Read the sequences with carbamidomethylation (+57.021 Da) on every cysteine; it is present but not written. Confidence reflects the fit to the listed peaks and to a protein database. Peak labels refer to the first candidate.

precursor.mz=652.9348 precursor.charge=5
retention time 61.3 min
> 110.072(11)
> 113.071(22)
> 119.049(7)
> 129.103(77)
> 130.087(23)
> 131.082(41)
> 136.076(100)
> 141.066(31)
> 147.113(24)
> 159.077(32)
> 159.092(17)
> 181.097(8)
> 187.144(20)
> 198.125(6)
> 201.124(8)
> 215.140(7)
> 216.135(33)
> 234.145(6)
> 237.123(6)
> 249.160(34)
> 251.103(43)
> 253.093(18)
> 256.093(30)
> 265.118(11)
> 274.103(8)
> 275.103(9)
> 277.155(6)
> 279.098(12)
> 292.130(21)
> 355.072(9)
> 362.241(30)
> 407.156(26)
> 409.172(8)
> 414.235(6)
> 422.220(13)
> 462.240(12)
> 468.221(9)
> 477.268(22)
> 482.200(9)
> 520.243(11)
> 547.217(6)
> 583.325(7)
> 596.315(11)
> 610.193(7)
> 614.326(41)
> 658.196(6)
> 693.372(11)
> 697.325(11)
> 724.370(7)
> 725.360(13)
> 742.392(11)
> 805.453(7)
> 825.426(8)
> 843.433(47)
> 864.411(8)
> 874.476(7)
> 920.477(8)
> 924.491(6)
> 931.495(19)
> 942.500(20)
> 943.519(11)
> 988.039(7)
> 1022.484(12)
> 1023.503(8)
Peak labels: y1+ +K 147.113, y3+ +SK 362.241, y4+ +D 477.268, y5+ +H 614.326, y6+ +Q 742.392, y7+ +T 843.433, y7++ 422.220, y8+ +V 942.500, y16++ 931.495, y17++ +L 988.039, b2+ +GT 159.077, b3+ +D 274.103, b9+ 1022.484, y1-H2O+ 129.103, y1-NH3+ 130.087, y5-H2O+ 596.315, y6-H2O+ 724.370, y6-NH3+ 725.360, y7-H2O+ 825.426, y8-H2O+ 924.491, b2-H2O+ 141.066, b3-H2O+ 256.093, b5-H2O+ 547.217, a2+ 131.082, int(TL-CO) 187.144, int(SK-H2O) 198.125, int(LS) 201.124, int(TL) 215.140, int(SK) 216.135, int(YT-CO) 237.123, int(DY-CO) 251.103, int(HD) 253.093, int(YT) 265.118, int(DY) 279.098, int(YQ) 292.130, int(DYQ) 407.156, int(HDSK) 468.221, int(TQHD) 482.200, int(DYQL) 520.243, immonium H 110.072, immonium Y 136.076
Shortlist:
1. GTDYQLSKEYTLDVYRLSSVVTQHDSKK (90%)
Molecular formula: C143H226N38O49; Matched intensity: 79%; Bond coverage: 12 of 27; Protein match: Tyrosine--tRNA ligase, cytoplasmic (YARS1, P54577); Protein positions: 120-147; Protein's organism: Homo sapiens; Order not shown by the fragments: G1-T2, Y4-E9, Y10-T11, D13-V20, S26-K27

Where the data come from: Derived from Homo sapiens. The peptides result from digestion with trypsin. The experiment used HCD for fragmentation.